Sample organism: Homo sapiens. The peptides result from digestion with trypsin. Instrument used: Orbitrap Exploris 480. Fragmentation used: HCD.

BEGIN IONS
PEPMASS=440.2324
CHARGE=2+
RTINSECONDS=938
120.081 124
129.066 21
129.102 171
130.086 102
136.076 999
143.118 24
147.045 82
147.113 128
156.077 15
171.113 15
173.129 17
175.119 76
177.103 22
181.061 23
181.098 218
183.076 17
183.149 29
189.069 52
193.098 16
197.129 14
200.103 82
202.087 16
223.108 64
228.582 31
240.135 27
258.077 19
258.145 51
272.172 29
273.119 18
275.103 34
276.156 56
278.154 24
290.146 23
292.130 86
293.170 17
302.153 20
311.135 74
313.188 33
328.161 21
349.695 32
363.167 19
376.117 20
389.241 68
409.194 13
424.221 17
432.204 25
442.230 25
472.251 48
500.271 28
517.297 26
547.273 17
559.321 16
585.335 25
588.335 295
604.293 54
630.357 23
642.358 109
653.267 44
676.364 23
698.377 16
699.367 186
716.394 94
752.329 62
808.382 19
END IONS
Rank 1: YQAQLEK
Estimated probability: 99%
Molecular formula: C39H62N10O13 | Theoretical neutral mass: 878.4498 Da | Intensity explained: 60% | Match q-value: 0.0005 | Source protein: Centrosomal protein of 57 kDa (CEP57, Q86XR8) | Protein's organism: Homo sapiens | Order not shown by the fragments: none
Assignments: y1-H2O at 129.102 | y1-NH3 at 130.086 | imm(Y) at 136.076 | y1 at 147.113 | internal QA at 200.103 | y2-H2O at 258.145 | b2-NH3 at 275.103 | y2 at 276.156 | b2 at 292.130 | internal AQL at 313.188 | internal QAQ at 328.161 | y6-H2O^2 at 349.695 | b3 at 363.167 | y3 at 389.241 | internal AQLE at 442.230 | y4-NH3 at 500.271 | y4 at 517.297 | y5 at 588.335 | y6-NH3 at 699.367 | y6 at 716.394